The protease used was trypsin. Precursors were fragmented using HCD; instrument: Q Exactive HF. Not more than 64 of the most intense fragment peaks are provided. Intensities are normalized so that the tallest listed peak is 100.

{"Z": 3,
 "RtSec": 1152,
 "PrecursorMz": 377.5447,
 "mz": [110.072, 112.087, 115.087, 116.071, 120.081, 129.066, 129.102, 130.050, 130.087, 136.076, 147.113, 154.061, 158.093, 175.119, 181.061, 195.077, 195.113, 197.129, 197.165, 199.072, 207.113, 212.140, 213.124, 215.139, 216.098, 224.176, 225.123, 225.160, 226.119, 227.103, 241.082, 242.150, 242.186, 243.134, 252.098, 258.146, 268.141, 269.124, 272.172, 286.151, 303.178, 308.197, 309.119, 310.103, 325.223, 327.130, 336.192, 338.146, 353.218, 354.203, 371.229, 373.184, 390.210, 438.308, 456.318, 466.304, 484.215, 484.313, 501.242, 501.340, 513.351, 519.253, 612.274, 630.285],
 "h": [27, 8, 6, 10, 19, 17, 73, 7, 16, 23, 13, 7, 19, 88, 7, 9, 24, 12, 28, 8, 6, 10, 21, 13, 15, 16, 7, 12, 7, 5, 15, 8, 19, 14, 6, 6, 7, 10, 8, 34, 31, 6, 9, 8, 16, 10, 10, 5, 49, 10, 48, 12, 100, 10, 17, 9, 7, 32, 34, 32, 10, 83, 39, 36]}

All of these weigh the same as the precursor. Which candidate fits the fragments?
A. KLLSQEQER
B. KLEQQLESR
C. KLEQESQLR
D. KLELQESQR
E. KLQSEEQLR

D; KLELQESQR.

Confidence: 0.99
Ions assigned: {"R-NH3 immonium": 112.087, "y1-NH3": 158.093, "y1": 175.119, "internal LE-CO": 215.139, "internal SQ": 216.098, "b2-H2O": 224.176, "internal LE-H2O": 225.123, "b2-NH3": 225.160, "internal LQ": 242.150, "b2": 242.186, "internal LE": 243.134, "y2-NH3": 286.151, "y2": 303.178, "b3-H2O": 353.218, "b3-NH3": 354.203, "b3": 371.229, "y3-NH3": 373.184, "y3": 390.210, "a4": 456.318, "b4-H2O": 466.304, "b4": 484.313, "y4-H2O": 501.242, "y4": 519.253, "y5-NH3": 630.285}